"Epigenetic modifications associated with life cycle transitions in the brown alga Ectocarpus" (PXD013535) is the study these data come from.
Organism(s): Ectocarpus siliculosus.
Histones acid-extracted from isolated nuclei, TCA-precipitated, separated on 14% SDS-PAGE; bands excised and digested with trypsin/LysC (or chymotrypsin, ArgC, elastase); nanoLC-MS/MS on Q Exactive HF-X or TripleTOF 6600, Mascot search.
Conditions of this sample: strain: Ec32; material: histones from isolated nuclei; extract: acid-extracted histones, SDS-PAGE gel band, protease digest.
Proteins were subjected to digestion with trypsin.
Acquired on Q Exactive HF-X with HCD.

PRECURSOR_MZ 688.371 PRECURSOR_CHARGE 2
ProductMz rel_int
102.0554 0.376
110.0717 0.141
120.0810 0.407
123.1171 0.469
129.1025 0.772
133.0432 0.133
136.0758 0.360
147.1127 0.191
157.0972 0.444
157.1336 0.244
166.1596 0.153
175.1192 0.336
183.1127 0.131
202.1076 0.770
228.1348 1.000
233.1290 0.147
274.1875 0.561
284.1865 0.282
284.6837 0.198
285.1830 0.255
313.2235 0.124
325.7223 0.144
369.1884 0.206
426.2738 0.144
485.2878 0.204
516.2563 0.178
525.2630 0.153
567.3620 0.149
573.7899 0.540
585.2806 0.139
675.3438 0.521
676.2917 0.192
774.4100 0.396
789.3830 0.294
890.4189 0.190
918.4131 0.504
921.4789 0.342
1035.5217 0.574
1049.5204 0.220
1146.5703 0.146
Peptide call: GVAINFVTQGDVR 99%
Mods: none
Elemental formula: C60H98N18O19
Cleavages seen: 8 of 12
Source protein: RNA helicase (EIF4A, D7FQL1)
Species: Ectocarpus siliculosus
Fragment ions: 120.0810 imm(F); 129.1025 a2+; 157.0972 b2+; 175.1192 y1+; 228.1348 b3+; 274.1875 y2+; 675.3438 y6+; 774.4100 y7+; 921.4789 y8+; 1035.5217 y9+